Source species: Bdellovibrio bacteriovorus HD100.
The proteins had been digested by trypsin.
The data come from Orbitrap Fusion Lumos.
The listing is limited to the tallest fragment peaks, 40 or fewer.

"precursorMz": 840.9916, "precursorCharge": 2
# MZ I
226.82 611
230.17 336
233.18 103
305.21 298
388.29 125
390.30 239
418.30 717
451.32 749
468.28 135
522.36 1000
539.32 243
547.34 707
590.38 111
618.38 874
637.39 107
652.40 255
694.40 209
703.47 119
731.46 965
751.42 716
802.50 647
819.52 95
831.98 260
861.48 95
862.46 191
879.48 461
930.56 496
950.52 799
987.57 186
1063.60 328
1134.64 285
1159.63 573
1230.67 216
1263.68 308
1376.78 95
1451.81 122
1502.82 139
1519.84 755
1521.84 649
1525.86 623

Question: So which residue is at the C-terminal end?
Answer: Lysine, written K.

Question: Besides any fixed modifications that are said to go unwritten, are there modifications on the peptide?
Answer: Yes, list a TMTpro tag on the N-terminus and a TMTpro tag on K11.

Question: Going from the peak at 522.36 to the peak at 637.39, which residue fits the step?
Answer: With a residue mass of 115.03, aspartate (D) matches the gap of 115.03.

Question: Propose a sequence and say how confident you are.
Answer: [TMTpro]-LEALAQGGDAK[TMTpro] - very high

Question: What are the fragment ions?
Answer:
| m/z | ion |
|---|---|
| 451.32 | y1 |
| 522.36 | y2 |
| 637.39 | y3 |
| 694.40 | y4 |
| 751.42 | y5 |
| 879.48 | y6 |
| 950.52 | y7 |
| 1063.60 | y8 |
| 1134.64 | y9 |
| 1263.68 | y10 |
| 418.30 | b1 |
| 547.34 | b2 |
| 618.38 | b3 |
| 731.46 | b4 |
| 802.50 | b5 |
| 930.56 | b6 |
| 987.57 | b7 |
| 1159.63 | b9 |
| 1230.67 | b10 |
| 861.48 | y6-H2O |
| 862.46 | y6-NH3 |
| 390.30 | a1 |
| 590.38 | a3 |
| 703.47 | a4 |
| 831.98 | prec-H2O++ |
| 305.21 | cleaved tag |